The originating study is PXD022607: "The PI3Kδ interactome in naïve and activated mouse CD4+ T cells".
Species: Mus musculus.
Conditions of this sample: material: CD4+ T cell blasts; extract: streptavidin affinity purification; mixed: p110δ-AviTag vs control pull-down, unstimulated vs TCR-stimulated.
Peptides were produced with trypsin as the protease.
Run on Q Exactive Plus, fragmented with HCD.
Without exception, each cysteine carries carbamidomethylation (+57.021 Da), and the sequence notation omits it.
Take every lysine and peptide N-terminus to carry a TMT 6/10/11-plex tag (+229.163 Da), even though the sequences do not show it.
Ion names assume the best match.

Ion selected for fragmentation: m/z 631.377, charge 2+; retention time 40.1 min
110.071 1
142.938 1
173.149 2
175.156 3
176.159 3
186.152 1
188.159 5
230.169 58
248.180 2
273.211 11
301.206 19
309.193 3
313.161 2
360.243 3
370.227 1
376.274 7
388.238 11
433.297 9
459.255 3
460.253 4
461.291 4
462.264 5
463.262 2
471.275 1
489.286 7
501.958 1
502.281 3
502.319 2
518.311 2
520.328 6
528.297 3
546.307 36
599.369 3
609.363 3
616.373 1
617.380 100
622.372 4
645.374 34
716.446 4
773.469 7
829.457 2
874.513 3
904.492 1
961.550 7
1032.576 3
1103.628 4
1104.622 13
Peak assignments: 376.274 (y1), 433.297 (y2), 520.328 (y3), 617.380 (y4), 309.193 (y4++), 716.446 (y5), 773.469 (y6), 874.513 (y7), 961.550 (y8), 301.206 (b1), 388.238 (b2), 489.286 (b3), 546.307 (b4), 645.374 (b5), 829.457 (b7), 502.319 (y3-H2O), 599.369 (y4-H2O), 370.227 (b2-H2O), 471.275 (b3-H2O), 528.297 (b4-H2O), 273.211 (a1), 360.243 (a2), 461.291 (a3), 518.311 (a4), 622.372 (precursor-H2O++), 230.169 (cleaved tag)
Leading candidate: ASTGVPSGK - 0.99
PTMs: only the fixed ones; Bond coverage: 8 of 8; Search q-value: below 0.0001